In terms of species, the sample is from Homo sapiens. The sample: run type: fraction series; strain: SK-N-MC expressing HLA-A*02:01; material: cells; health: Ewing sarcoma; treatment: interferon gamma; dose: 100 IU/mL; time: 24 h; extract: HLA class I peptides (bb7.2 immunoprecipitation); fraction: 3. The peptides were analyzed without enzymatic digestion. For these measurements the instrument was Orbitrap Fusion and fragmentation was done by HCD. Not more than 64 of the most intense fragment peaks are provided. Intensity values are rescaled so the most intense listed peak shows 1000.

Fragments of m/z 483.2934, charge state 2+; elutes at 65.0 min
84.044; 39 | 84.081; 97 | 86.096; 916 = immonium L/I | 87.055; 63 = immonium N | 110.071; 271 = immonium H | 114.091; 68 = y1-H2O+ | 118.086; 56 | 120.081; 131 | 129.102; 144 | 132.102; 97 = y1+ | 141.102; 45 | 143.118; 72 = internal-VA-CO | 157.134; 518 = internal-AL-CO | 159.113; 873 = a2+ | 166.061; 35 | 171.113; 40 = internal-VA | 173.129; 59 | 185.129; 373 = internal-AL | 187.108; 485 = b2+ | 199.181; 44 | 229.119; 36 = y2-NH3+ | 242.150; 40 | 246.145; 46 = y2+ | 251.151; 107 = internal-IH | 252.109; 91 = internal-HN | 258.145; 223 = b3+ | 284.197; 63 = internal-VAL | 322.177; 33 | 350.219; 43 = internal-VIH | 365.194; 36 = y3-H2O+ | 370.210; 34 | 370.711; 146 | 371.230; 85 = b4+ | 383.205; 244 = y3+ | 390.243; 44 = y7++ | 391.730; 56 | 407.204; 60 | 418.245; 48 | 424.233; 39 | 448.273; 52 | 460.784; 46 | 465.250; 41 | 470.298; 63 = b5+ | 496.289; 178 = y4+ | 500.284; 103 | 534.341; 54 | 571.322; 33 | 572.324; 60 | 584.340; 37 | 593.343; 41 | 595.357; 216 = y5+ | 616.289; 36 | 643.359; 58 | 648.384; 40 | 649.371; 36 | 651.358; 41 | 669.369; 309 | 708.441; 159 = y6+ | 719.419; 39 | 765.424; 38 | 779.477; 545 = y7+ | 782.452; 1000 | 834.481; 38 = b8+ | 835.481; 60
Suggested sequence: SVALVIHNI
Certainty: almost certain
Theoretical neutral mass: 964.5706 Da
Mass error: +1.7 ppm
Bond coverage: 7 of 8
Source protein: Butyrophilin subfamily 2 member A1 (BTN2A1, Q7KYR7)
Residues: 107-115
Neutral mass: 964.572 Da
Order not shown by the fragments: S1-V2